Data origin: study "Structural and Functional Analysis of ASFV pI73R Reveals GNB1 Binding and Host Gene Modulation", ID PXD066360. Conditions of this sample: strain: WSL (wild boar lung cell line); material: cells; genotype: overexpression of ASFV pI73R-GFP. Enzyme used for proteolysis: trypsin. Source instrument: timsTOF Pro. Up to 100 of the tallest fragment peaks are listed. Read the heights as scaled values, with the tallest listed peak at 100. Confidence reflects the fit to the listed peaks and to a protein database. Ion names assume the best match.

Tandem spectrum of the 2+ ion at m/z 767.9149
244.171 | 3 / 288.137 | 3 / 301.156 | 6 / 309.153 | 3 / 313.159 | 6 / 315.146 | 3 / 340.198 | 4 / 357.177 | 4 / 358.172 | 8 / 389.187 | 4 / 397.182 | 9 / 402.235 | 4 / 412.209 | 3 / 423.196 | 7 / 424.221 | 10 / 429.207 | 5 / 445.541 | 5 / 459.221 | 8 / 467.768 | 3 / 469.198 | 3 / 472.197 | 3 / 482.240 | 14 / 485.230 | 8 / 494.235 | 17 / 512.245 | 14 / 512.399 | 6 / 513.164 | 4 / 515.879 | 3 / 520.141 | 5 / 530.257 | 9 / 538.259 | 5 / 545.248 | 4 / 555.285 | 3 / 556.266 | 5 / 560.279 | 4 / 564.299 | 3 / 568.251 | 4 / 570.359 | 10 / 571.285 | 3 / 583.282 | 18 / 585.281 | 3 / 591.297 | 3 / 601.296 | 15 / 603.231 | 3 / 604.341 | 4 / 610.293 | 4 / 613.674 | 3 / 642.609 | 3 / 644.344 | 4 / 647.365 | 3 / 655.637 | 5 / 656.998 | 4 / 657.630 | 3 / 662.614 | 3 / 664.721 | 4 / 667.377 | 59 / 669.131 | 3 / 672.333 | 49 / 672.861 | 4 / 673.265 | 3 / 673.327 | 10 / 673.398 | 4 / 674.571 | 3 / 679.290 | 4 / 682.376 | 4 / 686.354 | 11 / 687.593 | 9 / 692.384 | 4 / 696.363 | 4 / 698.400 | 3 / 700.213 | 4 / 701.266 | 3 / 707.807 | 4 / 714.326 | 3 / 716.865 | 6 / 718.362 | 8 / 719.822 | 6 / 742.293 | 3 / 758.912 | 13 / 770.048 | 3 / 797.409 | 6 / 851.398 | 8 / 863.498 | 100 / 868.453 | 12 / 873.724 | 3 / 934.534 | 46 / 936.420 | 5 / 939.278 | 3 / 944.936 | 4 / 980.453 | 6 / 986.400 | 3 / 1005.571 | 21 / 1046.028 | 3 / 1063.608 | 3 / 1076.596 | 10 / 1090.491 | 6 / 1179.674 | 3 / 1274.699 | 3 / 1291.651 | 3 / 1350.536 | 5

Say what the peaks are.
402.235 (y4), 667.377 (y7), 863.498 (y9), 934.534 (y10), 467.768 (y10(2+)), 1005.571 (y11), 1076.596 (y12), 301.156 (b4), 358.172 (b5), 459.221 (b6), 530.257 (b7), 601.296 (b8), 672.333 (b9), 868.453 (b11), 1291.651 (b16), 672.861 (y16-18(2+)), 512.245 (b7-18), 583.282 (b8-18), 758.912 (prec-18(2+)), 424.221 (int. PPASA)

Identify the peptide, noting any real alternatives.
* ATAGGTAAAPVPPASAPK, 0.99

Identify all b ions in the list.
b4, b5, b6, b7, b8, b9, b11 and b16.

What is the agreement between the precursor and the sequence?
theoretical_mz=767.9148; error=+0.1 ppm.